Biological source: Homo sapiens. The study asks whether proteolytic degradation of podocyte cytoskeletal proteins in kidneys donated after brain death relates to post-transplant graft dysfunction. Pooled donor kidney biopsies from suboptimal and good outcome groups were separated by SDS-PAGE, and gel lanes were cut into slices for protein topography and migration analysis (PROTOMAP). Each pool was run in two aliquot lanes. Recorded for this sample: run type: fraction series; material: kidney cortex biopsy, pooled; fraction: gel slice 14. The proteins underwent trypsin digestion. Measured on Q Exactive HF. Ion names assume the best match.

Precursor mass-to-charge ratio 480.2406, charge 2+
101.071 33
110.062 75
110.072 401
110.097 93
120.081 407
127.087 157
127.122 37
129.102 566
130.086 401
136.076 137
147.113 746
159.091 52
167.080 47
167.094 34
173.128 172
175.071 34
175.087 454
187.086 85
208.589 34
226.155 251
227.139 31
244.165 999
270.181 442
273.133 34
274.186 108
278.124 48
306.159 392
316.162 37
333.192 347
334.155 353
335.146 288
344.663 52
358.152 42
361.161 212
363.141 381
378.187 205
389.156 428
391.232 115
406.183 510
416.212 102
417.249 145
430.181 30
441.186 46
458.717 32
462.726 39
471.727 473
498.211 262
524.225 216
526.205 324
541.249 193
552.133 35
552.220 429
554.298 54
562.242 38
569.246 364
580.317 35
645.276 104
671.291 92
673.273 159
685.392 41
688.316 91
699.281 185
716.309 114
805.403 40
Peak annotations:
y1: 147.113
y2: 244.165
y3: 391.232
y4: 554.298
y7: 805.403
b4: 406.183
b5: 569.246
b6: 716.309
y1-18: 129.102
y1-17: 130.086
y2-18: 226.155
y2-17: 227.139
b4-17: 389.156
b5-17: 552.220
b6-17: 699.281
a1: 127.087
a4: 378.187
a5: 541.249
a6: 688.316
prec-17(2+): 471.727
internal GHY: 358.152
immonium Q: 101.071
immonium H: 110.072
immonium F: 120.081
immonium Y: 136.076
Candidates, best first:
- (+26)-QGGHYFPK | leaning, 80%
Measured neutral mass: 958.467 Da